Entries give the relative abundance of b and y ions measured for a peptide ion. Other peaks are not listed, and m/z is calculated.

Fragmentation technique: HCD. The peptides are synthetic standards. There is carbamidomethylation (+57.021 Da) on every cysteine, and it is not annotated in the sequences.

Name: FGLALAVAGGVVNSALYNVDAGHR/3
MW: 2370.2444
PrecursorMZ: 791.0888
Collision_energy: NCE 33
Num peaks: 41
175.119 20 y1
205.097 26 b2
312.178 6 y2
318.181 52 b3
369.199 16 y3
384.691 1 y7^2
389.218 40 b4
440.236 60 y4
466.223 2 y8^2
502.302 12 b5
522.765 2 y9^2
555.263 36 y5
558.283 2 y10^2
573.340 16 b6
601.799 2 y11^2
654.332 21 y6
658.821 6 y12^2
672.408 8 b7
708.355 9 y13^2
743.445 5 b8
768.375 57 y7
786.400 3 y15^2
800.466 1 b9
814.911 8 y16^2
850.429 13 y17^2
857.488 5 b10
899.963 8 y18^2
931.438 100 y8
935.482 6 y19^2
956.556 6 b11
992.024 3 y20^2
1044.522 72 y9
1055.625 3 b12
1115.559 50 y10
1202.591 48 y11
1316.634 84 y12
1415.703 52 y13
1514.771 4 y14
1571.792 5 y15
1628.814 10 y16
1699.851 6 y17

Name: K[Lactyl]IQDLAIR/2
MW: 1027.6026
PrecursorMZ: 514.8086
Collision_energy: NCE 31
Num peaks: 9
175.119 71 y1
288.203 44 y2
314.207 9 b2
359.240 100 y3
442.266 1 b3
557.293 1 b4
670.377 9 b5
741.414 11 b6
854.498 2 b7

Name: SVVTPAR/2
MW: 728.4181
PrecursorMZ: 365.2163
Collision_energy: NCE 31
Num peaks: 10
175.119 15 y1
187.108 33 b2
222.632 1 y4^2
246.156 1 y2
286.176 3 b3
343.209 27 y3
387.224 1 b4
444.257 36 y4
543.325 100 y5
642.393 1 y6

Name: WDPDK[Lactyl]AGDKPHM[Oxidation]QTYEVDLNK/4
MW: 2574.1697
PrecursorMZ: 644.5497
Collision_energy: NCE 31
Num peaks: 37
131.081 3 y2^2
147.113 51 y1
245.137 23 y4^2
261.156 87 y2
294.671 3 y5^2
302.114 73 b2
359.193 5 y6^2
374.240 65 y3
399.166 20 b3
440.724 4 y7^2
489.267 58 y4
514.193 19 b4
532.237 4 b13^3
540.268 4 y13^3
588.335 14 y5
591.775 3 b10^2
688.002 6 y17^3
697.324 15 y11^2
714.309 5 b5
717.378 26 y6
726.344 30 y18^3
733.822 5 b12^2
745.851 35 y12^2
758.695 100 y19^3
772.348 4 b19^3
797.037 36 y20^3
809.898 7 y13^2
880.441 45 y7
895.923 62 y15^2
931.441 54 y16^2
981.489 25 y8
1031.499 5 y17^2
1043.962 3 b17^2
1101.476 1 b18^2
1109.547 11 y9
1256.583 6 y10
1490.694 2 y12

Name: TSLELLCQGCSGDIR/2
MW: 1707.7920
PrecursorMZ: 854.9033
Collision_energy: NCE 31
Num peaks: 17
175.119 100 y1
189.087 18 b2
288.203 58 y2
302.171 69 b3
446.701 4 y8^2
460.251 5 y4
544.298 15 b5
583.258 9 y10^2
707.314 18 y6
764.336 35 y7
804.379 9 y14^2
892.394 31 y8
945.471 7 b8
1052.425 29 y9
1165.509 39 y10
1278.593 17 y11
1407.635 2 y12

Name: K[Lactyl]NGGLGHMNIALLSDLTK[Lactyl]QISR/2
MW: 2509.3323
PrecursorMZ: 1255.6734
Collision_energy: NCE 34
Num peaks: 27
175.119 25 y1
262.151 20 y2
372.188 8 b3
375.235 12 y3
429.209 8 b4
503.294 14 y4
703.410 10 y5
736.374 38 b7
804.457 11 y6
867.414 32 b8
917.541 74 y7
956.520 7 y16^2
981.457 27 b9
1032.568 17 y8
1094.541 17 b10
1098.594 9 y20^2
1119.600 65 y9
1165.578 19 b11
1232.684 57 y10
1278.662 18 b12
1345.769 58 y11
1391.746 7 b13
1416.806 100 y12
1529.890 28 y13
1643.933 45 y14
1774.973 42 y15
1912.032 12 y16

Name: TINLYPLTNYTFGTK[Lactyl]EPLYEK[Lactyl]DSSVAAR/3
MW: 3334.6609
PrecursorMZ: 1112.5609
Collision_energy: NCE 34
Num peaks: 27
175.119 18 y1
215.139 19 b2
246.156 8 y2
317.193 20 y3
329.182 58 b3
416.262 7 y4
442.266 26 b4
503.294 8 y5
590.326 35 y6
599.291 3 y10^2
605.329 7 b5
655.833 2 y11^2
704.359 20 y12^2
705.353 28 y7
905.469 28 y8
916.514 1 b8
1013.512 2 b17^2
1030.557 2 b9
1034.511 39 y9
1193.620 2 b10
1197.575 39 y10
1310.659 10 y11
1407.711 100 y12
1536.754 19 y13
1736.870 4 y14
1837.918 2 y15
1894.939 5 y16

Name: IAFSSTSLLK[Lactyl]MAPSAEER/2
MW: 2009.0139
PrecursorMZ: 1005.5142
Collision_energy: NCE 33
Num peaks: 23
175.119 15 y1
185.128 15 b2
304.162 20 y2
332.197 5 b3
419.229 5 b4
433.204 4 y3
504.241 3 y4
591.273 5 y5
688.326 100 y6
694.341 4 b7
759.363 70 y7
789.416 7 b15^2
807.425 7 b8
890.404 81 y8
920.509 2 b9
1090.520 71 y9
1203.604 60 y10
1316.688 25 y11
1403.720 30 y12
1504.768 16 y13
1506.787 4 b14
1591.800 12 y14
1678.832 9 y15